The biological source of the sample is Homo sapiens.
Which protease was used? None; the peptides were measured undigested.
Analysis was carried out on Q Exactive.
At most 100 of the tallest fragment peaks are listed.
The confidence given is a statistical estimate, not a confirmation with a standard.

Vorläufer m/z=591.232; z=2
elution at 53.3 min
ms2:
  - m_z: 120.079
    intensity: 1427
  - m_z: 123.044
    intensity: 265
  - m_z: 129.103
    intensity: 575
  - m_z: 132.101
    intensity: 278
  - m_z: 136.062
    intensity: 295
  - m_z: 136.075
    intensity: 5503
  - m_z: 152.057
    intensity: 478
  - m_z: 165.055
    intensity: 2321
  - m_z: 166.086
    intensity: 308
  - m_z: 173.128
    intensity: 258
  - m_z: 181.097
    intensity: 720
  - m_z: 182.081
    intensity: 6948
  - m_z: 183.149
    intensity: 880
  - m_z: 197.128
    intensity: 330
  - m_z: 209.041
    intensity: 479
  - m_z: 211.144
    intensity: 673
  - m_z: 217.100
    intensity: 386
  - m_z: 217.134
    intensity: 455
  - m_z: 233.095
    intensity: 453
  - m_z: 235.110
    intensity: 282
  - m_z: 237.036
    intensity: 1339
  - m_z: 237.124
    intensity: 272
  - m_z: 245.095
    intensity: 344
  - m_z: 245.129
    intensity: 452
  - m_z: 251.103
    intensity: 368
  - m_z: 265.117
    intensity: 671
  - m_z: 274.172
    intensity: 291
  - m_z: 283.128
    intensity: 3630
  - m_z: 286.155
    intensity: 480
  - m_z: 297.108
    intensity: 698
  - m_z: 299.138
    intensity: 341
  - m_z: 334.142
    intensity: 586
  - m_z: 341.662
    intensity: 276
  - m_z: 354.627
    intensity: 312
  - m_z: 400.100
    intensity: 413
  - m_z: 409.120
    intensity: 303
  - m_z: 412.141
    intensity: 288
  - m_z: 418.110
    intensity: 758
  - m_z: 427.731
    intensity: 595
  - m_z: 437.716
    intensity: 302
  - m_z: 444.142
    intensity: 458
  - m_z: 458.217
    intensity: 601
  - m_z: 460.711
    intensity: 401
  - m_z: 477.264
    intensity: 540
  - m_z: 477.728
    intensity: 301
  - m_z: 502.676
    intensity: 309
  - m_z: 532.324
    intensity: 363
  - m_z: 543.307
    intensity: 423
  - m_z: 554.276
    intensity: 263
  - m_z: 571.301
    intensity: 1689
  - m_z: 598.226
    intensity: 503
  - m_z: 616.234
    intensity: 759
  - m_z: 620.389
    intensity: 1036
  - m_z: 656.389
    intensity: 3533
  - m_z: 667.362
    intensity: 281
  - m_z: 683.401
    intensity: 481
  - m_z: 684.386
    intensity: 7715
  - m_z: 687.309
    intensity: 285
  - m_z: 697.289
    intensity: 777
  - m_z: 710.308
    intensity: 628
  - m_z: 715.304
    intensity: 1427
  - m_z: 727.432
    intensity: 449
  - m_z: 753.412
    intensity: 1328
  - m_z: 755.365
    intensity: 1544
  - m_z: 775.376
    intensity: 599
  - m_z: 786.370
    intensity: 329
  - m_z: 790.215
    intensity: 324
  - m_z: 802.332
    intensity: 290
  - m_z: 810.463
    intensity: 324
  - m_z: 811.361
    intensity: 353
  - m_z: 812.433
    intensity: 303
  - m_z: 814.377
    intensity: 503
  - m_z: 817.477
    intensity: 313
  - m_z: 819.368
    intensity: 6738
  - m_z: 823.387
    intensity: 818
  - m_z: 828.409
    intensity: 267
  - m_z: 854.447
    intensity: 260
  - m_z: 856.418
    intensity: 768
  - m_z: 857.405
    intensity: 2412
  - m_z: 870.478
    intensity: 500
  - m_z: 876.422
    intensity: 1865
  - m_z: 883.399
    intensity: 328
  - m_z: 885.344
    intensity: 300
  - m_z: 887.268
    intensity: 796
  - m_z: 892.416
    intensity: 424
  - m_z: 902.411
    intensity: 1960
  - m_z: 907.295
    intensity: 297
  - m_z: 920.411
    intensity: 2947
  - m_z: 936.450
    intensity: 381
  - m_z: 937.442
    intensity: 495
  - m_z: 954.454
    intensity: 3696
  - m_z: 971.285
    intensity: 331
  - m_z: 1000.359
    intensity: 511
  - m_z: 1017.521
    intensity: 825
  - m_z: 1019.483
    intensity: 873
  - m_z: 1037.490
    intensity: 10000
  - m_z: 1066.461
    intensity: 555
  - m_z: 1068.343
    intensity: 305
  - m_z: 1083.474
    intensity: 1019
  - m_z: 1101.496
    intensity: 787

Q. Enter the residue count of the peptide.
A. Its length is 10 residues.

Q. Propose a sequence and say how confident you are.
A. IPEGEEDDDY
Estimated probability: 99%

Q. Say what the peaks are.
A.
- 182.08: y1
- 136.08: imm. Y
- 183.15: a2
- 297.11: y2
- 211.14: b2
- 1000.36: b9
- 885.34: b8
- 412.14: y3

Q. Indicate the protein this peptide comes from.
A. Heparin cofactor 2 (SERPIND1, P05546), residues 70 to 79.

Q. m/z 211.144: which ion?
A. At m/z 211.144: b2, corresponding to the first 2 residues (IP), charge 1+.